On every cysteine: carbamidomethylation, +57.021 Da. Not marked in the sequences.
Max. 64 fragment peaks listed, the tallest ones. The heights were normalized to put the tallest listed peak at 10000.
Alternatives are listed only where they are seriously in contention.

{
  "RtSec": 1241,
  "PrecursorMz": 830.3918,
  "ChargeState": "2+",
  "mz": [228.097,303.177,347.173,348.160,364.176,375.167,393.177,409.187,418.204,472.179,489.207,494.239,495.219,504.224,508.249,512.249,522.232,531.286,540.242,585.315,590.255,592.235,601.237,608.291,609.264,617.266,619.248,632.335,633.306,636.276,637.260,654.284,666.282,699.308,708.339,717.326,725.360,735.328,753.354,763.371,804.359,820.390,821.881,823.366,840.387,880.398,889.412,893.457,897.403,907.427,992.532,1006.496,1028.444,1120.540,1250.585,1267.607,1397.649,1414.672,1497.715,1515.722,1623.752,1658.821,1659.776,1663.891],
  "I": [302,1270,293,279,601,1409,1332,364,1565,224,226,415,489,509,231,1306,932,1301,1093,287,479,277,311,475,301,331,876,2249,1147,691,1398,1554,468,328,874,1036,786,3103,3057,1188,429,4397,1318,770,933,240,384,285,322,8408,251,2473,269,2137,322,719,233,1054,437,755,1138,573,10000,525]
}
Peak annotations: 303.177 is y2 +QR; 418.204 is y3 +D; 531.286 is y4 +L; 632.335 is y5 +T; 763.371 is y6 +M; 820.390 is y7 +G; 907.427 is y8 +S; 1006.496 is y9 +V; 1120.540 is y10 +N; 1267.607 is y11 +F; 1414.672 is y12 +F; 1515.722 is y13 +T; 393.177 is b4; 540.242 is b5 +F; 654.284 is b6 +N; 753.354 is b7 +V; 840.387 is b8 +S; 897.403 is b9 +G; 1028.444 is b10 +M; 889.412 is y8-H2O; 1250.585 is y11-NH3; 1397.649 is y12-NH3; 1497.715 is y13-H2O; 228.097 is b3-H2O; 375.167 is b4-H2O; 522.232 is b5-H2O; 636.276 is b6-H2O; 637.260 is b6-NH3; 823.366 is b8-NH3; 512.249 is a5; 725.360 is a7; 821.881 is p-NH3 2+; 1659.776 is p; 409.187 is int FFN
Potential peptides:
- GSTFFNVSGMTLDQR: 0.99
Mods: none | Mass error: -1.9 ppm | Bond coverage: 12 of 14 | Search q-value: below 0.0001 | Protein match: Alcohol dehydrogenase zinc-binding domain protein (Amuc_2116, B2UPP7) | Residues: 142-156 | Organism: Akkermansia muciniphila

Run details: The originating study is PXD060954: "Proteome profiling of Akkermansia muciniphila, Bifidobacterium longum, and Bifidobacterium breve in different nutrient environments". The sample material stems from Akkermansia muciniphila ATCC BAA-835. The study asks how glycans shape growth and protein expression of Akkermansia muciniphila, Bifidobacterium breve and Bifidobacterium longum in monoculture and pairwise co-culture. Cultures were grown anaerobically for 24 h in BHI base medium alone or with glucose + N-acetylglucosamine, mucin or arabinoxylan, with three biological replicates each, and analysed by label-free proteomics. Recorded for this sample: strain: ATCC BAA-835; treatment: monoculture; medium: BHI base medium; material: cell pellet; time: 24 h. Proteins were subjected to digestion with trypsin. The peptides were measured on timsTOF Pro.